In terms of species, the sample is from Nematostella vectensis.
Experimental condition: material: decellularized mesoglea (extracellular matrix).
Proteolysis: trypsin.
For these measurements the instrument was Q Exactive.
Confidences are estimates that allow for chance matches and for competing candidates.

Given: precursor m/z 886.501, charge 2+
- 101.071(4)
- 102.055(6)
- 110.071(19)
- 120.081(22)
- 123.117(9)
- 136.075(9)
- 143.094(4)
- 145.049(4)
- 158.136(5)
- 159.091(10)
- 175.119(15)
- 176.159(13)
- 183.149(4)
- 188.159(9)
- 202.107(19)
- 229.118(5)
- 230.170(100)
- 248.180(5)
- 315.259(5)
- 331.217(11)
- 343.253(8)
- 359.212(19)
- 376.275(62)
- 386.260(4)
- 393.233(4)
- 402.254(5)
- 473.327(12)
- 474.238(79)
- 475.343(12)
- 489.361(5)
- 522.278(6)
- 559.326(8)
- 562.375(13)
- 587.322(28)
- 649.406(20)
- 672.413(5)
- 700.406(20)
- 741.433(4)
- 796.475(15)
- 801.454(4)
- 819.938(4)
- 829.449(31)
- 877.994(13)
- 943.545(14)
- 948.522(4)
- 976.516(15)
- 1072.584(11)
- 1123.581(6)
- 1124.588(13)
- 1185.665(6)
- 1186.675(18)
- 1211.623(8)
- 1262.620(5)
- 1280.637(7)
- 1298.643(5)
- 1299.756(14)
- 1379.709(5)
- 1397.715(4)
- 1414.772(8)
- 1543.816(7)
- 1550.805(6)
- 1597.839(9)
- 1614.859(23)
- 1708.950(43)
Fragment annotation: 376.275 = y1 +K(+229.16), 475.343 = y2 +V, 562.375 = y3 +S, 649.406 = y4 +S, 796.475 = y5 +F, 943.545 = y6 +F, 1072.584 = y7 +E, 1185.665 = y8 +L, 359.212 = b1 +(+229.16)-E, 474.238 = b2 +D, 587.322 = b3 +I, 700.406 = b4 +L, 829.449 = b5 +E, 976.516 = b6 +F, 1123.581 = b7 +F, 331.217 = a1, 559.326 = a3, 672.413 = a4, 801.454 = a5, 948.522 = a6, 229.118 = internal-DI, 102.055 = immonium E, 120.081 = immonium F, 230.170 = whole tag
First choice: (+229.16)-EDILEFFSSVK(+229.16), 0.99
Chemical formula: C77[13C]8H132N14[15N]2O24
Calculated monoisotopic mass: 1770.9809 Da
Backbone bonds with an ion: 10 of 10
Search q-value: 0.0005
Source protein: RRM domain-containing protein (NEMVEDRAFT_v1g238031, A7RG78)
Position in protein: 117-127
Protein's organism: Nematostella vectensis
Neutral mass: 1770.987 Da
Residues whose order the peaks leave open: none